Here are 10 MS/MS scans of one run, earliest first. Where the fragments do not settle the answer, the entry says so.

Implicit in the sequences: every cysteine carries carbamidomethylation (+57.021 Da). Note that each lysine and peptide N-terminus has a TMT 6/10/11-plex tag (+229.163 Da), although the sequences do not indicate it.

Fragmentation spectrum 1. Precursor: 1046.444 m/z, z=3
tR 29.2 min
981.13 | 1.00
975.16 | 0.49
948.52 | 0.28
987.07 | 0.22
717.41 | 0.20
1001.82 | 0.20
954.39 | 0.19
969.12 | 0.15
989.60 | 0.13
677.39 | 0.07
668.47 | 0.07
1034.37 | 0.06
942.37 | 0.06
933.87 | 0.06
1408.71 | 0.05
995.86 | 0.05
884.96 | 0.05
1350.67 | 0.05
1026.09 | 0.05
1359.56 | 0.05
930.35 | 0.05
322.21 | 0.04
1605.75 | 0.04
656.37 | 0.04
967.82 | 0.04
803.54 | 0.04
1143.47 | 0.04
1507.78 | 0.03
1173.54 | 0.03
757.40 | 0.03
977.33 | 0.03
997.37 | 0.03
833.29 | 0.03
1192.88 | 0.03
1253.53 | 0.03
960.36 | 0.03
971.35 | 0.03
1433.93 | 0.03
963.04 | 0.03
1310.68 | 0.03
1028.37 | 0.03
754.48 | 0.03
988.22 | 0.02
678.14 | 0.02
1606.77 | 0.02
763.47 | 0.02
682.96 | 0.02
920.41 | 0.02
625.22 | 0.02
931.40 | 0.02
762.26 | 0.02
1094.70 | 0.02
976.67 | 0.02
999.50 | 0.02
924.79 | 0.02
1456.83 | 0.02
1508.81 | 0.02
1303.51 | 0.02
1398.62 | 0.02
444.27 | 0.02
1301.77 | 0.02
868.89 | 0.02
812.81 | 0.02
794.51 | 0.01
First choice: VDSSTNSS[+79.9663]PSPQQSESLS[+79.9663]PAHTSDFR (moderate, 65%); alternatively VDSSTNSS[+79.9663]PSPQQSES[+79.9663]LSPAHTSDFR (very weak, 10%); alternatively VDSSTNSS[+79.9663]PSPQQS[+79.9663]ESLSPAHTSDFR (very weak, 10%)
Species: Homo sapiens
Assigned peaks, taking the likeliest candidate:
322.21	y(2)
444.27	b(2)
757.40	y(13) 2+
884.96	y(16)-H3PO4 2+
920.41	b(7)
930.35	y(8)
931.40	y(8) iso1
933.87	y(16) 2+
989.60	b(8)-H3PO4
999.50	y(9)-H3PO4
1026.09	y(18) 2+
1173.54	b(10)-H3PO4
1253.53	b(10)-H2O
1350.67	b(11)-H2O
1359.56	b(24)-H3PO4 2+
1398.62	b(12)-H3PO4

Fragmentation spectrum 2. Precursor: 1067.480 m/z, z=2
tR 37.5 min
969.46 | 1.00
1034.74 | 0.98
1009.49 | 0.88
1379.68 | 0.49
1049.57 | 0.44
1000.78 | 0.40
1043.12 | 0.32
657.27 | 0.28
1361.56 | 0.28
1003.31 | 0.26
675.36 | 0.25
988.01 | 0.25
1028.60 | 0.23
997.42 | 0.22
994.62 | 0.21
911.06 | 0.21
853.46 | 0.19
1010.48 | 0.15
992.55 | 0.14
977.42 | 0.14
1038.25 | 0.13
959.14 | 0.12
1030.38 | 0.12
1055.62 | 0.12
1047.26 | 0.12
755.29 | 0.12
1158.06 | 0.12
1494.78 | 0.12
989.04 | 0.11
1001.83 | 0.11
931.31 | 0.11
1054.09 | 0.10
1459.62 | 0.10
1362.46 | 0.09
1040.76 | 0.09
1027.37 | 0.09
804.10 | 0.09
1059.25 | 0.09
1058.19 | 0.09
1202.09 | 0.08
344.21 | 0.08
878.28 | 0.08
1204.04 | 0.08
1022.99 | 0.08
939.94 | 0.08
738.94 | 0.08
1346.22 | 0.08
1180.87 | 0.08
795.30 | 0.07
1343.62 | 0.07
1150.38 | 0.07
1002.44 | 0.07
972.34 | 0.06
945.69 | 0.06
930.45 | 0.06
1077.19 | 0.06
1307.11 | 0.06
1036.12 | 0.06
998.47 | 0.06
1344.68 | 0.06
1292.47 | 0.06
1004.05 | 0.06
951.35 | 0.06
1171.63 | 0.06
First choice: RS[+79.9663]SDSWEVWGSASTNR (weak, 55%); alternatively RSS[+79.9663]DSWEVWGSASTNR (weak, 40%)
Species: Homo sapiens
Assigned peaks, taking the likeliest candidate:
657.27	b(4)-H3PO4
675.36	y(7)-NH3
738.94	y(13)-H2O 2+
755.29	b(4)
878.28	y(8)
930.45	b(6)-H3PO4
977.42	y(9)
1028.60	b(6)
1292.47	y(11)
1361.56	y(12)-H2O
1362.46	y(12)-H2O iso1
1379.68	y(12)
1494.78	y(13)

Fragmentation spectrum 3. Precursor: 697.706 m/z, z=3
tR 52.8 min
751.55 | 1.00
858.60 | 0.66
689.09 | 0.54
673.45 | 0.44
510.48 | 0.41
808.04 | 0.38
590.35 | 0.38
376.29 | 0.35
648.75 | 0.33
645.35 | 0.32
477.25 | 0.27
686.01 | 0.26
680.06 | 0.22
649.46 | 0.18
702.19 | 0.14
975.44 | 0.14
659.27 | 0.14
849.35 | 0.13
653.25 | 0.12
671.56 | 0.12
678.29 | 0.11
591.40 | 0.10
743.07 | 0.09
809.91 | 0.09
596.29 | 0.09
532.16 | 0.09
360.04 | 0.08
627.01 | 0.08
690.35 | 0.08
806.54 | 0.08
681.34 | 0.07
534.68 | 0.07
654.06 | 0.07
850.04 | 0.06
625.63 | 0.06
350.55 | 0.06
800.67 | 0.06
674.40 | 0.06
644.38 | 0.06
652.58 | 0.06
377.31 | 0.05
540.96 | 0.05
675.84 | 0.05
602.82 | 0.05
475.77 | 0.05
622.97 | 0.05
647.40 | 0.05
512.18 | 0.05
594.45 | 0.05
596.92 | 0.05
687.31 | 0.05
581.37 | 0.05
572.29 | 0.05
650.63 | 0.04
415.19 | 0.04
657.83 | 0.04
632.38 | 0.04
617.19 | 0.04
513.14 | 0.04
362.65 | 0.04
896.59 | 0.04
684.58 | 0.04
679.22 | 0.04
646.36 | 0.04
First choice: QGPPS[+79.9663]PCQQLVLTK (very strong, 99%)
Backbone bonds with an ion: 6 of 13
Species: Homo sapiens
Order not shown by the fragments: Q1-G2, P4-Q9, L10-V11
Assigned peaks:
376.29	y(1)
377.31	y(1) iso1
415.19	b(2)
477.25	y(2)
512.18	b(3)
532.16	b(8)-H3PO4 2+
590.35	y(3)
591.40	y(3) iso1
596.29	b(9)-H3PO4 2+
645.35	b(9) 2+
649.46	y(9)-H2O 2+
653.25	b(10)-H3PO4 2+
671.56	y(4)-H2O
678.29	b(5)-H3PO4
679.22	b(5)-H3PO4 iso1
702.19	b(10) 2+ or b(11)-H3PO4 2+
751.55	b(11) 2+
808.04	b(12) 2+
809.91	b(13)-H3PO4 2+
849.35	b(13)-H2O 2+
858.60	b(13) 2+

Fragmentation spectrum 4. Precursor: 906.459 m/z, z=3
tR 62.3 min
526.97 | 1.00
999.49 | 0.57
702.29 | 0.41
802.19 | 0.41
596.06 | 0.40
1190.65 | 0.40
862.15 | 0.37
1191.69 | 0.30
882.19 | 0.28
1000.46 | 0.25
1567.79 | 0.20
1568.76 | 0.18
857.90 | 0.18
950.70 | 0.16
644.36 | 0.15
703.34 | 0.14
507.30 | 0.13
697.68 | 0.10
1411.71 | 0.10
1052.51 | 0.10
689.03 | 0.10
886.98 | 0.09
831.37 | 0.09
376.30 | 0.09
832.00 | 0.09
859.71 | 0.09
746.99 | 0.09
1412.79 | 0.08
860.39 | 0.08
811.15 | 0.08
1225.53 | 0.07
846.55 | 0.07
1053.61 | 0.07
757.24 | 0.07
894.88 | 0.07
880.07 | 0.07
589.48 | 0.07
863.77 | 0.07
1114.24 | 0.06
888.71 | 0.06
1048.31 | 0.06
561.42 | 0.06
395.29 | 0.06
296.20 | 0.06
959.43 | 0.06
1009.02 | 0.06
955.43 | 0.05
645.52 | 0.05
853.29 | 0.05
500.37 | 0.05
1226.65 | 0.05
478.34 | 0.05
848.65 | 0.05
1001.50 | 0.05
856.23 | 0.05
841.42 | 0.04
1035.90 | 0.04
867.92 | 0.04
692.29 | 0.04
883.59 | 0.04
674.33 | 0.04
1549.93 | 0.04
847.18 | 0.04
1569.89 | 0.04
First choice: NTSGLPAEPESVSS[+79.9663]PPTLHMK (strong, 85%); alternatively NTSGLPAEPESVS[+79.9663]SPPTLHMK (very weak, 5%)
Backbone bonds with an ion: 9 of 20
Species: Homo sapiens
Order not shown by the fragments: N1-L5, P6-E8, P9-E10, S11-V12, S13-S14, P16-L18
Assigned peaks, taking the likeliest candidate:
376.30	y(1)
478.34	y(6) 2+
507.30	y(2)
526.97	y(7) 2+
644.36	y(3)
645.52	y(3) iso1
702.29	b(5)
746.99	y(11) 2+
841.42	y(5)-NH3
859.71	y(13) 2+
882.19	b(15) 2+
955.43	y(6)
999.49	b(8)
1000.46	b(8) iso1
1052.51	y(7)
1053.61	y(7) iso1
1225.53	b(10)
1226.65	b(10) iso1
1411.71	b(12)
1412.79	b(12) iso1
1567.79	b(14)-H3PO4
1568.76	b(14)-H3PO4 iso1

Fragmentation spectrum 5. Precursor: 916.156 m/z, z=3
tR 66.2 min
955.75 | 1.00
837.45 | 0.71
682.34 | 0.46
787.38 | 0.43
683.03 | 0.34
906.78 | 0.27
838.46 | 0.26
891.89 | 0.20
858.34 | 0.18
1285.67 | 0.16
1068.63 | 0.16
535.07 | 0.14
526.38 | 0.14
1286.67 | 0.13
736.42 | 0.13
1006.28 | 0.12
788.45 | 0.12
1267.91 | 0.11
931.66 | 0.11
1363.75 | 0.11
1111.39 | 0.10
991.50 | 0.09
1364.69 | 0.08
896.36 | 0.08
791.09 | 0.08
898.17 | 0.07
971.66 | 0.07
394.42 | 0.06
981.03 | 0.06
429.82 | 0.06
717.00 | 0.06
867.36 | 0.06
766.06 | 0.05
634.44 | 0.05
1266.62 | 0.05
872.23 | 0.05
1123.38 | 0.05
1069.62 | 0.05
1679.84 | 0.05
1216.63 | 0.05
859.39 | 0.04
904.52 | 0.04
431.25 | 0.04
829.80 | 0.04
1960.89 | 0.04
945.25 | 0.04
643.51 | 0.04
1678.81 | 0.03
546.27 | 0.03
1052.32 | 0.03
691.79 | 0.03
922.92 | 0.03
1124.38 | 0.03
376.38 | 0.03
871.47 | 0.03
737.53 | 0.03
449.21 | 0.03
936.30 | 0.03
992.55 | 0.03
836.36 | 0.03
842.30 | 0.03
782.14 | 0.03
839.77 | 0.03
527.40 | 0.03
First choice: GPAAPLTPGPQS[+79.9663]PPTPLAPGQEK (very strong, 99%)
Backbone bonds with an ion: 11 of 22
Species: Homo sapiens
Order not shown by the fragments: G1-A4, P5-L6, P8-G9, P10-Q11, P14-T15, P16-L17, P19-E22
Assigned peaks:
376.38	y(1)
394.42	y(5) 2+
429.82	y(6) 2+
526.38	b(4)
527.40	b(4) iso1
535.07	y(8) 2+
643.51	b(12)-H3PO4 2+
682.34	y(11) 2+
691.79	b(13)-H3PO4 2+
717.00	y(12)-H3PO4 2+
736.42	b(6)
737.53	b(6) iso1
766.06	y(12) 2+
787.38	y(5)
788.45	y(5) iso1
791.09	b(15)-H3PO4 2+
837.45	b(7)
838.46	b(7) iso1
858.34	y(6)
859.39	y(6) iso1
906.78	y(15) 2+ or y(16)-H3PO4 2+
931.66	b(18)-H3PO4 2+
955.75	y(16) 2+
991.50	b(9)
992.55	b(9) iso1
1006.28	y(17) 2+
1068.63	y(8)
1069.62	y(8) iso1
1111.39	y(19) 2+
1216.63	b(11)
1266.62	y(10)
1285.67	b(12)-H3PO4
1286.67	b(12)-H3PO4 iso1
1363.75	y(11)
1364.69	y(11) iso1
1678.81	b(15)

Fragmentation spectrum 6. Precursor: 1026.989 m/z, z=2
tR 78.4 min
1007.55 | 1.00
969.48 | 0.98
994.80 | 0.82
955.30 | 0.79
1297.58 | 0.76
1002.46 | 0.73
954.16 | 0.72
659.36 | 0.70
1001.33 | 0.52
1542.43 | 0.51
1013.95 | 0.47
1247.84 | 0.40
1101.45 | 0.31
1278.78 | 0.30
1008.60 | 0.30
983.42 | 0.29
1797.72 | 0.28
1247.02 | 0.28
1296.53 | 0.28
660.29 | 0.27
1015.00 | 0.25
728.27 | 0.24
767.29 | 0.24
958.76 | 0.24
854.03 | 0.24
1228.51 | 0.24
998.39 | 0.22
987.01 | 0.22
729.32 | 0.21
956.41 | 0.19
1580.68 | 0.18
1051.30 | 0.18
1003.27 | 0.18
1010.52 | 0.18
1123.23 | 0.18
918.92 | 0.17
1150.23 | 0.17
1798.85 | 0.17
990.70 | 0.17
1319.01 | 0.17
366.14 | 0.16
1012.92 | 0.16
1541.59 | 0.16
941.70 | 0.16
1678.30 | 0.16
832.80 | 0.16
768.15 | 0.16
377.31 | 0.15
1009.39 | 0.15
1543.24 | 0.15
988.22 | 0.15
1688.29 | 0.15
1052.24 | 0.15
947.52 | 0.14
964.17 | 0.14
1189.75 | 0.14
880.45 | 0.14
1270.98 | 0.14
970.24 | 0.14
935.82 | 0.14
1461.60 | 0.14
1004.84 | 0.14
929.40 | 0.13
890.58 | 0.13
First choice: FNFESFPES[+79.9663]PGEK (very strong, 99%)
Backbone bonds with an ion: 4 of 12
Species: Homo sapiens
Order not shown by the fragments: F1-E4, S5-F6, E8-S9, P10-K13
Assigned peaks:
659.36	y(4)
660.29	y(4) iso1
728.27	y(5)-H3PO4
767.29	b(4)
955.30	y(6)
956.41	y(6) iso1
983.42	b(6)-H2O
1001.33	b(6)
1101.45	y(8)-H3PO4
1296.53	b(9)-H3PO4

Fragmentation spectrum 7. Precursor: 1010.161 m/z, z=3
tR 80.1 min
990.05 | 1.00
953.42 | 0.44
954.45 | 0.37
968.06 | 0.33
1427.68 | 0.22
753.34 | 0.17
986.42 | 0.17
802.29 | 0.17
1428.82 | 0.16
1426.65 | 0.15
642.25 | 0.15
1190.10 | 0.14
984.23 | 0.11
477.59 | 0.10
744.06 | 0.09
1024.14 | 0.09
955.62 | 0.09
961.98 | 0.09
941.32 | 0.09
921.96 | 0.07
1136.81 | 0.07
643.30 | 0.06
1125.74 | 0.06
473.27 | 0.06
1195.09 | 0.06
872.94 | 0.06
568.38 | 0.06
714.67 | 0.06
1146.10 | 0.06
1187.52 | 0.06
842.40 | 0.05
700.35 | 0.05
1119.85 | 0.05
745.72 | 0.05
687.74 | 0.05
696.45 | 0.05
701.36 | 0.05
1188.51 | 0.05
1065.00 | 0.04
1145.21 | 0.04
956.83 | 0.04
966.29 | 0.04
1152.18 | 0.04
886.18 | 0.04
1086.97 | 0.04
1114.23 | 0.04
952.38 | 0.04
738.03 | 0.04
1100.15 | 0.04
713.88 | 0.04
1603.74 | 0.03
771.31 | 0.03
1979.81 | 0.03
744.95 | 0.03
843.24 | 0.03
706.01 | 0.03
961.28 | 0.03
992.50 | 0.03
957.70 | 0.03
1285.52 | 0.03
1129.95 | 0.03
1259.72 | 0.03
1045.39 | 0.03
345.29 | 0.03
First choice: WQRPSS[+79.9663]PPPFLPAASEEAEPAEGLR (strong, 85%); alternatively WQRPS[+79.9663]SPPPFLPAASEEAEPAEGLR (very weak, 15%)
Backbone bonds with an ion: 10 of 24
Species: Homo sapiens
Order not shown by the fragments: W1-R3, P4-P7, P8-L11, P12-A13, S15-E17, P20-E22, G23-L24
Assigned peaks, taking the likeliest candidate:
345.29	y(3)
477.59	b(6)-H3PO4 2+
642.25	y(6)
643.30	y(6) iso1
696.45	b(10)-H3PO4 2+
700.35	b(3)
713.88	y(14) 2+
753.34	y(7)-H2O or b(11)-H3PO4 2+
771.31	y(7)
802.29	b(11) 2+
842.40	y(8)
843.24	y(8) iso1
872.94	b(14)-H3PO4 2+
886.18	b(13) 2+
941.32	y(18) 2+
953.42	b(6)-H3PO4
1024.14	y(20)-H3PO4 2+
1045.39	b(17)-H3PO4 2+
1145.21	b(19)-H3PO4 2+
1187.52	y(11)
1188.51	y(11) iso1
1426.65	y(14)
1427.68	b(24) 2+

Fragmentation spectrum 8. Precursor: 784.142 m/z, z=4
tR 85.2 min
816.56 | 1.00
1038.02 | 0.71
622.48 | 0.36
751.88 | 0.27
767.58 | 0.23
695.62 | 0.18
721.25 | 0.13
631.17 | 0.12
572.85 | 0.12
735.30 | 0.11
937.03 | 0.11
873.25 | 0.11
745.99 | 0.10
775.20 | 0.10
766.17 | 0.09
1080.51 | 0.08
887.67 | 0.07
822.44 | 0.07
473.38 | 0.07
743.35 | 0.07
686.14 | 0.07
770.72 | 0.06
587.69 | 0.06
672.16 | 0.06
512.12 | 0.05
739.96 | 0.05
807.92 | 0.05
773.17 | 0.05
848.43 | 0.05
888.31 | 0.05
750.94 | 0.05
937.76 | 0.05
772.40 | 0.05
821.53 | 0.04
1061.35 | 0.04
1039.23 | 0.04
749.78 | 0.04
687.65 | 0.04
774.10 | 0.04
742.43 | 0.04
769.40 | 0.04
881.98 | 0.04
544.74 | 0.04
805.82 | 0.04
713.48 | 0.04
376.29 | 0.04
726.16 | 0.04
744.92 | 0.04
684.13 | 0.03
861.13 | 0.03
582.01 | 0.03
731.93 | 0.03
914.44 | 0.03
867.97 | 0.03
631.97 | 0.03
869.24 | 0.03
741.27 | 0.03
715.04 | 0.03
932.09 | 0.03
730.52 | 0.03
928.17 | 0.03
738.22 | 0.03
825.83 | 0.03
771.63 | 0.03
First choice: NENPVDYTVQIPPSTTYAIT[+79.9663]PM[+15.9949]K (weak, 45%); alternatively NENPVDYTVQIPPS[+79.9663]TTYAITPM[+15.9949]K (very weak, 15%); alternatively NENPVDYTVQIPPSTT[+79.9663]YAITPM[+15.9949]K (very weak, 15%); alternatively NENPVDYTVQIPPSTTY[+79.9663]AITPM[+15.9949]K (very weak, 10%)
Species: Homo sapiens
Assigned peaks, taking the likeliest candidate:
376.29	y(1)
473.38	b(2)
695.62	b(10) 2+
751.88	b(11) 2+
767.58	y(12)-H3PO4 2+ or y(11) 2+
816.56	y(12) 2+
873.25	y(13) 2+
914.44	y(5)
937.03	y(14) 2+

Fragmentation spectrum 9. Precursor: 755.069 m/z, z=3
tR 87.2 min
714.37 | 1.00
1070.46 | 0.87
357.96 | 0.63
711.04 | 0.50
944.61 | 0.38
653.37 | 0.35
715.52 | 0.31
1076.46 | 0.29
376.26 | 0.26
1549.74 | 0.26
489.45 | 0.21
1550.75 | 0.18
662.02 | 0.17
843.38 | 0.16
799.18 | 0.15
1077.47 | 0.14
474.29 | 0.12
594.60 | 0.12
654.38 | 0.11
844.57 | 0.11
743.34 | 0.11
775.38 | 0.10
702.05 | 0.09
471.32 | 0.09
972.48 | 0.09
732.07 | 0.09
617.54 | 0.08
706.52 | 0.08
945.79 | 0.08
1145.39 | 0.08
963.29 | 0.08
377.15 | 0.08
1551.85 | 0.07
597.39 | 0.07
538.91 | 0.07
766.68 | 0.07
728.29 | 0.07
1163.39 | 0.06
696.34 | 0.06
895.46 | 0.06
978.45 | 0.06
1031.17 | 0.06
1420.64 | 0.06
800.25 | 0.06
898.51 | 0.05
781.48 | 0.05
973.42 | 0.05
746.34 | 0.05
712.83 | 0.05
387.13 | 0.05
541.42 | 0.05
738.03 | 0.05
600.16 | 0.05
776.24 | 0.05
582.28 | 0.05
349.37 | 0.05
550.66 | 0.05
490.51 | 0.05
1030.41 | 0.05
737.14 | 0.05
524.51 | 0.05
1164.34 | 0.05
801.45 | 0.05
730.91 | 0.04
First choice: QIS[+79.9663]LPDLSQEEPQLK (very strong, 98%)
Backbone bonds with an ion: 9 of 14
Species: Homo sapiens
Order not shown by the fragments: Q1-D6
Assigned peaks:
357.96	y(4) 2+ or b(1)
376.26	y(1)
377.15	y(1) iso1
471.32	b(2) or y(2)-H2O
489.45	y(2)
490.51	y(2) iso1
538.91	b(7) 2+
550.66	y(7) 2+
582.28	b(8) 2+
594.60	y(8) 2+
597.39	b(9)-H3PO4 2+
617.54	y(3)
653.37	b(4)-H3PO4
654.38	b(4)-H3PO4 iso1
662.02	b(10)-H3PO4 2+
696.34	y(4)-H2O
702.05	b(10)-H2O 2+
711.04	b(10) 2+
714.37	y(4)
715.52	y(4) iso1
775.38	b(11) 2+ or b(12)-H3PO4 2+
843.38	y(5)
844.57	y(5) iso1
895.46	b(14)-H3PO4 2+
944.61	b(14) 2+
963.29	b(6)
972.48	y(6)
973.42	y(6) iso1
978.45	b(7)-H3PO4
1076.46	b(7)
1077.47	b(7) iso1
1163.39	b(8)
1164.34	b(8) iso1
1420.64	b(10)
1549.74	b(11)
1550.75	b(11) iso1

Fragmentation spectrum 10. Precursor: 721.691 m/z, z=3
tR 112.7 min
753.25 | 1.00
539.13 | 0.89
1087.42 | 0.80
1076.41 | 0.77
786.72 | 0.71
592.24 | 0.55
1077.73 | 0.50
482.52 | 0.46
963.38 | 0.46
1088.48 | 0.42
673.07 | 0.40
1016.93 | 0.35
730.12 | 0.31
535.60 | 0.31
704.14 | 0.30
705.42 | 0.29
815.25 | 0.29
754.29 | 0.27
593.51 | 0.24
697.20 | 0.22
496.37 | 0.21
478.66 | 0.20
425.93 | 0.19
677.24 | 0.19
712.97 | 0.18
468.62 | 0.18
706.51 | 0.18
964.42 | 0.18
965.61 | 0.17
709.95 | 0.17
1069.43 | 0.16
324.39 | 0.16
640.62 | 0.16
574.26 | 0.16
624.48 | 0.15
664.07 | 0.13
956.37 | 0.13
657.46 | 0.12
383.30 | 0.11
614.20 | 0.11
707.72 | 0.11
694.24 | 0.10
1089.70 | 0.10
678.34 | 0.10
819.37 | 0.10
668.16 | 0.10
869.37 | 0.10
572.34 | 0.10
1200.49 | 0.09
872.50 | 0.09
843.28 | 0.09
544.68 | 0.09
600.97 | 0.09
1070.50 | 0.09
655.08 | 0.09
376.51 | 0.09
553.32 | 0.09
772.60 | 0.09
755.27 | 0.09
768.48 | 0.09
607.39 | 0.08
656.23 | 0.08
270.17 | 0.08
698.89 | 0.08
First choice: MGS[+79.9663]PAPLLPGDLLGGGSDSI (strong, 90%)
Backbone bonds with an ion: 9 of 19
Species: Homo sapiens
Order not shown by the fragments: M1-A5, P6-L7, P9-D11, G16-S19
Assigned peaks:
574.26	y(7)-H2O
592.24	y(7)
624.48	b(11)-H3PO4 2+
673.07	b(11) 2+
705.42	y(8)
730.12	b(12) 2+
753.25	b(5)
754.29	b(5) iso1
786.72	b(13) 2+
815.25	b(14) 2+
843.28	b(15) 2+
963.38	b(7)
964.42	b(7) iso1
1016.93	b(19) 2+
1076.41	b(8)
1087.42	y(12)
1088.48	y(12) iso1
1200.49	y(13)

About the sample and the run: Biological source: Homo sapiens. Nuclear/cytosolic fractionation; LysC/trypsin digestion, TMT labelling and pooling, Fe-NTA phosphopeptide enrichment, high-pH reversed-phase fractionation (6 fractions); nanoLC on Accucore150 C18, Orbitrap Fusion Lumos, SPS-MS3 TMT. The sample: strain: HEK293T; material: cells; extract: phosphopeptide enrichment (Fe-NTA); fraction: 6. The peptides come from proteins digested with trypsin. These are CID spectra acquired on Orbitrap Fusion Lumos. MS2 resolution: low (0.5 m/z tolerance).